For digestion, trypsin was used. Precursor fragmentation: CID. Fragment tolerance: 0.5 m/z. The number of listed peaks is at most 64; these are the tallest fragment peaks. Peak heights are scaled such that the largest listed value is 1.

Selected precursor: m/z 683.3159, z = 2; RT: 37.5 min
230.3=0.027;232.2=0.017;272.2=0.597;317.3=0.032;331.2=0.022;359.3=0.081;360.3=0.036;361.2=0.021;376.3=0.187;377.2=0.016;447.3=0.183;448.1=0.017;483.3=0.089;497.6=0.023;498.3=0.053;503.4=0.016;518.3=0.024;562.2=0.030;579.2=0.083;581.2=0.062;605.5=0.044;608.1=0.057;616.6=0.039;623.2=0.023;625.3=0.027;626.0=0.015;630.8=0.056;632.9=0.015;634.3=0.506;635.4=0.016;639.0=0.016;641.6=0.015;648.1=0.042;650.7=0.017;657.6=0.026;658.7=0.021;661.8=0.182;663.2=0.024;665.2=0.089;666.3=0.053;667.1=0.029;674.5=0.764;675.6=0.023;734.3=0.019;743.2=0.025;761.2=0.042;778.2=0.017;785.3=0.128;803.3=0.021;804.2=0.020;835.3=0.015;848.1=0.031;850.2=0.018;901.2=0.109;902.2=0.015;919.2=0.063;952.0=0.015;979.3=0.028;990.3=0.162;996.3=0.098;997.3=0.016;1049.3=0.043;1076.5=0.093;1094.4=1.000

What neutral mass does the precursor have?
Using (m/z − 1.00728) × 2, the mass is 1364.617 Da.

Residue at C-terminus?
Arginine, symbol R.

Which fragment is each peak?
272.2 y2 +PR | 785.3 y7 | 1049.3 y9 +PS(ph) | 317.3 b1 +(tmt)-S | 581.2 b3 +PS(ph) | 979.3 b7 | 1094.4 b8 +D | 498.3 y4-H2O | 483.3 b3-H3PO4 | 761.2 b5-H2O | 996.3 b8-H3PO4 | 1076.5 b8-H2O | 634.3 parent-H3PO4 2+ | 674.5 parent-H2O 2+ | 997.3 b8-H3PO4 isotope

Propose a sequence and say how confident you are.
(tmt)-SPS(ph)PTAEDPR - 98%

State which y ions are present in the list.
y2, y7 and y9.

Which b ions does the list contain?
b1, b3, b7 and b8.

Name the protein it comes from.
Metastasis-associated protein MTA3 (Mta3, Q924K8), residues 425 to 434.

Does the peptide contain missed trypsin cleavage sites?
No.